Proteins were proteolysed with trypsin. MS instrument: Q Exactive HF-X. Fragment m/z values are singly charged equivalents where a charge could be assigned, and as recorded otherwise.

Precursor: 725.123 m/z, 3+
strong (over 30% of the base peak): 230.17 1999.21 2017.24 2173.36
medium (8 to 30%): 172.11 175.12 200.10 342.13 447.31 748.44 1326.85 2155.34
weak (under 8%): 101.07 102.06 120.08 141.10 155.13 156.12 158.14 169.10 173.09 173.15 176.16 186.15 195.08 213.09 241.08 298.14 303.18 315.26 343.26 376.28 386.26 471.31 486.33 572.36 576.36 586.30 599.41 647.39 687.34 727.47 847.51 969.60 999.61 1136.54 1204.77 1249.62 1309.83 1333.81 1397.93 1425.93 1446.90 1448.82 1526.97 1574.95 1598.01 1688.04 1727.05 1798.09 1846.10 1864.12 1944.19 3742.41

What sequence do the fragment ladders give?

The precursor at m/z 725.123 with charge 3+ has a neutral mass of 2172.347 Da.

Take water plus a proton (19.018) as the start and read the y series from the C-terminus:
y1 376.28: +357.26 = K(+229.16)
y2 447.31: +71.03 = A
y3 576.36: +129.05 = E
y4 647.39: +71.03 = A
y5 748.44: +101.05 = T
y6 847.51: +99.07 = V
y7 1204.77: +357.26 = K(+229.16)
y8 1333.81: +129.04 = E
y9 1446.90: +113.09 = L/I
y10 1574.95: +128.05 = Q
y11 1688.04: +113.09 = L/I
From the last y ion to the whole peptide (MH+): 485.31 = a gap (could be K(+229.16) + Q, in either order)

b ions: N-terminus first, starting mass one proton (1.007):
b2 486.33: +485.32 = a gap (could be K(+229.16) + Q, in either order)
b3 599.41: +113.08 = L/I
b4 727.47: +128.06 = Q
b6 969.60: +242.13 = a gap (could be E + L/I, in either order)
b7 1326.85: +357.25 = K(+229.16)
b8 1425.93: +99.08 = V
b9 1526.97: +101.04 = T
b10 1598.01: +71.04 = A
b11 1727.05: +129.04 = E
b12 1798.09: +71.04 = A
The last b ion falls 357.25 short of MH+ minus water, which corresponds to K(+229.16)

These steps get as far as <gap 485.32>LQLEK[TMT6plex]VTAEAK[TMT6plex], leaving the gaps open. Each L may be isoleucine.

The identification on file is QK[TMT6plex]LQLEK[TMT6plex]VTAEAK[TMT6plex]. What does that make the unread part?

485.32 = QK[TMT6plex] (calculated 485.316)
The whole peptide comes to 2172.345 Da, against 2172.347 measured.

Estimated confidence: firm, 99%
Interpreted peaks:
a1+ 101.07
imm E 102.06
cleaved tag 230.17
y1+ 376.28
y2+ 447.31
b2+ 486.33
y3+ 576.36
b3+ 599.41
y4+ 647.39
b4+ 727.47
y5+ 748.44
y6+ 847.51
b6+ 969.60
y7+ 1204.77
b7-NH3+ 1309.83
b7+ 1326.85
y8+ 1333.81
a8+ 1397.93
b8+ 1425.93
y9+ 1446.90
b9+ 1526.97
y10+ 1574.95
b10+ 1598.01
y11+ 1688.04
b11+ 1727.05
b12+ 1798.09
precursor+ 2173.36